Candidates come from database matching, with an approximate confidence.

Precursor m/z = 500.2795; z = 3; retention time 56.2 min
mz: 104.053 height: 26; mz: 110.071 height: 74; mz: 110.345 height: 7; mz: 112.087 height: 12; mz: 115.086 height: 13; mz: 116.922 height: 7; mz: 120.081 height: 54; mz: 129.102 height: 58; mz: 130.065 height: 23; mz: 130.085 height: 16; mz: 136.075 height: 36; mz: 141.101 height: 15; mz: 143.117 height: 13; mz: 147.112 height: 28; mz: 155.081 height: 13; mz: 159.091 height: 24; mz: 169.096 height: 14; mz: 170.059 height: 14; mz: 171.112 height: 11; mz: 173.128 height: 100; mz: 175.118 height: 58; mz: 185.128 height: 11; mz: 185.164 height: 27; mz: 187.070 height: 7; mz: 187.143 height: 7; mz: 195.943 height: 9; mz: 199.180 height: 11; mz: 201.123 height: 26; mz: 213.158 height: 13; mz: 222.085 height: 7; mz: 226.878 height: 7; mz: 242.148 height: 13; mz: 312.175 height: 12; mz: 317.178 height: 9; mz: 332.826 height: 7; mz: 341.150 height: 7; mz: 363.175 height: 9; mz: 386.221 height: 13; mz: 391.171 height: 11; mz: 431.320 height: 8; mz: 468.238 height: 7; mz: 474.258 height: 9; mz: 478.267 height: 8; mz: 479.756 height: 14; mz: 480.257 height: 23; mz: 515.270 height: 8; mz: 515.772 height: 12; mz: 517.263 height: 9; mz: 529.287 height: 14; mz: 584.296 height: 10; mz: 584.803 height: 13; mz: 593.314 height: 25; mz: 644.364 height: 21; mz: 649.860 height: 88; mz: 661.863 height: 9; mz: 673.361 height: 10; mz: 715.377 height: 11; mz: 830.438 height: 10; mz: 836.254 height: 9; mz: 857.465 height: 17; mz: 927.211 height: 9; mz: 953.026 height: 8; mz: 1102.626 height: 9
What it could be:
  SLLQLRDELQQR (confidence 99%)
Formula: C63H111N21O21; Intensity explained: 30%; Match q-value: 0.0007; Protein: Regulator of SigK (NITMOv2_2458, A0A0K2GD38); Taxon: Nitrospira moscoviensis; Observed mass: 1497.817 Da; Residues the ladder does not order: S1-L2, L5-D7, L9-Q11
Identified fragments:
- 175.12: y1
- 673.36: y5
- 529.29: y8 2+
- 593.31: y9 2+
- 649.86: y10 2+
- 201.12: b2
- 478.27: b8 2+
- 584.80: y9-NH3 2+
- 173.13: a2
- 112.09: R-NH3 immonium

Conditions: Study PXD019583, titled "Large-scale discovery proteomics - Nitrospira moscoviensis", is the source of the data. Sampled organism(s): Nitrospira moscoviensis. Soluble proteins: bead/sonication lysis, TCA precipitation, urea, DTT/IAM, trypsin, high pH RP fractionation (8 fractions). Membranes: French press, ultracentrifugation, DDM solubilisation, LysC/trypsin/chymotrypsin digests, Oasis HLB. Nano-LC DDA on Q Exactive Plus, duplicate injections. Experimental condition: run type: fraction series; strain: M-1; genome: NZ_CP011801.1; material: cells; medium: NOB mineral salts medium with nitrite; setting: membrane bioreactor, steady state; extract: soluble protein fraction, high pH reversed-phase fractionated; fraction: high pH fraction 6. Protein cleavage by trypsin.